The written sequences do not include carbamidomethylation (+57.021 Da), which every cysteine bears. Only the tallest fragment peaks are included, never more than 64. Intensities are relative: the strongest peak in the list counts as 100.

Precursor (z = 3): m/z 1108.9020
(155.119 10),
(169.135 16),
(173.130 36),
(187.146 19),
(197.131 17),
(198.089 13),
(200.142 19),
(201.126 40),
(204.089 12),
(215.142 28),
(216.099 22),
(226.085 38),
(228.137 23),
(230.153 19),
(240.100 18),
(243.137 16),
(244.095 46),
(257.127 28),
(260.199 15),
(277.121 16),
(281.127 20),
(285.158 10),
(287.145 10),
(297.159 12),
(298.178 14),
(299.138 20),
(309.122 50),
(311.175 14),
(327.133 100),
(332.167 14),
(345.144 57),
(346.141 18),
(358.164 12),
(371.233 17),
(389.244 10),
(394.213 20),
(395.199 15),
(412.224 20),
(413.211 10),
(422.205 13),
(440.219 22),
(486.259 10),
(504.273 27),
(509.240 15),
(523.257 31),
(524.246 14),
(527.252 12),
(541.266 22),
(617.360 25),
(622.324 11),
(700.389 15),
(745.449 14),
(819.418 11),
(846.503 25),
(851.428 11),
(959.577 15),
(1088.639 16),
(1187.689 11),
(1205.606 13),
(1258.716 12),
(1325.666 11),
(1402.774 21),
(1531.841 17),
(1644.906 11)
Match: ENTITVQQYDSN[+0.9840]GTKLEGSAVEITKLDEIK
ID confidence: low
Next best: ENTITVQQYDSNGTKLEGSAVEITKLDEIK via the M+1 peak (low); ENTITVQQ[+0.9840]YDSNGTKLEGSAVEITKLDEIK (very low); ENTITVQ[+0.9840]QYDSNGTKLEGSAVEITKLDEIK (very low)
Assignments, assuming the first:
(155.119 10) = none,
(169.135 16) = none,
(173.130 36) = internal TV-CO,
(187.146 19) = internal TI-CO,
(197.131 17) = internal TI-H2O,
(198.089 13) = none,
(200.142 19) = internal VQ-CO,
(201.126 40) = internal TV,
(204.089 12) = none,
(215.142 28) = internal TI,
(216.099 22) = a_2,
(226.085 38) = b_2-H2O,
(228.137 23) = internal VQ,
(230.153 19) = internal TK,
(240.100 18) = none,
(243.137 16) = internal LE,
(244.095 46) = b_2,
(257.127 28) = internal QQ,
(260.199 15) = y_2,
(277.121 16) = none,
(281.127 20) = none,
(285.158 10) = none,
(287.145 10) = none,
(297.159 12) = none,
(298.178 14) = none,
(299.138 20) = none,
(309.122 50) = none,
(311.175 14) = none,
(327.133 100) = b_3-H2O,
(332.167 14) = none,
(345.144 57) = b_3,
(346.141 18) = b_3 M+1,
(358.164 12) = internal LDE,
(371.233 17) = y_3-H2O,
(389.244 10) = y_3,
(394.213 20) = none,
(395.199 15) = none,
(412.224 20) = none,
(413.211 10) = none,
(422.205 13) = none,
(440.219 22) = b_4-H2O,
(486.259 10) = y_4-H2O,
(504.273 27) = y_4,
(509.240 15) = none,
(523.257 31) = none,
(524.246 14) = none,
(527.252 12) = none,
(541.266 22) = b_5-H2O,
(617.360 25) = y_5,
(622.324 11) = none,
(700.389 15) = none,
(745.449 14) = y_6,
(819.418 11) = none,
(846.503 25) = y_7,
(851.428 11) = none,
(959.577 15) = y_8,
(1088.639 16) = y_9,
(1187.689 11) = y_10,
(1205.606 13) = none,
(1258.716 12) = y_11,
(1325.666 11) = y_24-NH3²⁺,
(1402.774 21) = y_13,
(1531.841 17) = y_14,
(1644.906 11) = y_15

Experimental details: Taxonomy: Borreliella burgdorferi. The sample: strain: B31; time: stationary phase; method: Q Exactive.